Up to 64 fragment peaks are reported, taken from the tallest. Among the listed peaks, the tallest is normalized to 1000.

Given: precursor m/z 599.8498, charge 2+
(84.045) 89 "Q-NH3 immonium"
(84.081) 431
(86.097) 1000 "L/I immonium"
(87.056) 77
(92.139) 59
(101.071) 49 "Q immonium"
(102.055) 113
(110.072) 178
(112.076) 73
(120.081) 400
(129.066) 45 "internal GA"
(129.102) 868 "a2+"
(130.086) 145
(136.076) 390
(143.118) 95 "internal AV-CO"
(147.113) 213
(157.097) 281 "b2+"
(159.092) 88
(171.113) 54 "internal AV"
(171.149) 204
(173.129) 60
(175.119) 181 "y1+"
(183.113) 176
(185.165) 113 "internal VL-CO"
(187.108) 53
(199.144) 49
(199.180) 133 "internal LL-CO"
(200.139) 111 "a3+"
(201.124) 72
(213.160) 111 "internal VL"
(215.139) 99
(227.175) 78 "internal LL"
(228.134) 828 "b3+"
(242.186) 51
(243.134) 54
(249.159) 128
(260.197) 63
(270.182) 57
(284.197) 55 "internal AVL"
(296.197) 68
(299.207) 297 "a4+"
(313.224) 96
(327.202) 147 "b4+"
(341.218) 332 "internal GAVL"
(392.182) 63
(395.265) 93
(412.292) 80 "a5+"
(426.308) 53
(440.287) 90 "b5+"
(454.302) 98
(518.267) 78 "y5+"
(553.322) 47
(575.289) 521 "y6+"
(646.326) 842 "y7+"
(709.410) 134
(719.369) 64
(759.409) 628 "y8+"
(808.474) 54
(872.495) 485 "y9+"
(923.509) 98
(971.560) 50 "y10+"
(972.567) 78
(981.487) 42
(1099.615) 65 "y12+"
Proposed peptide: VGAVLLAGGQGTR
Posterior probability: 99%
Modifications: none
Molecular formula: C51H91N17O16
Monoisotopic mass: 1197.6830 Da
Error: +1.7 ppm
Intensity explained: 65%
Cleavages seen: 9 of 12
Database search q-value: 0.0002
Neutral mass: 1197.685 Da

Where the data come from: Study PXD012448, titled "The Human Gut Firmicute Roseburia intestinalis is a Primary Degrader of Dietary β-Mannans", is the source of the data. Source species: Roseburia intestinalis L1-82. Recorded for this sample: strain: L1-82; genome: PRJNA30005; medium: YCFA with 0.5% acetylated galactoglucomannan; time: mid-exponential phase. Digest: trypsin. Setup: Q Exactive, HCD.